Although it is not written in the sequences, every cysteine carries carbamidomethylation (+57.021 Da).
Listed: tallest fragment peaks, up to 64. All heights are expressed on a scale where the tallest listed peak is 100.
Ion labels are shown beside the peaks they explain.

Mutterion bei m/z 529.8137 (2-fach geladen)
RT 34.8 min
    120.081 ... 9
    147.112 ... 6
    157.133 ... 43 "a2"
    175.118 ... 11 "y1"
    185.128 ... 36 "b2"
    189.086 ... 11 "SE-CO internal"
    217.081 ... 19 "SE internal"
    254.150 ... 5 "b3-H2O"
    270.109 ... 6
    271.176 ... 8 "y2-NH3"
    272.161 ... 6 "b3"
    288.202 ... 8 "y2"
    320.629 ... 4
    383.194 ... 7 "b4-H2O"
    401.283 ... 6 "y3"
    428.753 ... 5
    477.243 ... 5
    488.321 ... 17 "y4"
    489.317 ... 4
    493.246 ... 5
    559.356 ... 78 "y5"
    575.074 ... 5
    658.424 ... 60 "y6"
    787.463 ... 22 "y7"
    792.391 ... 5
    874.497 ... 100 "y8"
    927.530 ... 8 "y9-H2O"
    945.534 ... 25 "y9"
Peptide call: LASEVASILR
Assignment confidence: 99%
Lower-ranked matches: nothing close
Modified residues: none
Chemical formula: C46H83N13O15
Monoisotopic mass: 1057.6132 Da
Error: -0.3 ppm
Measured neutral mass: 1057.613 Da

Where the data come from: Proteins were subjected to digestion with trypsin. MS/MS on Q Exactive HF, fragmentation by HCD.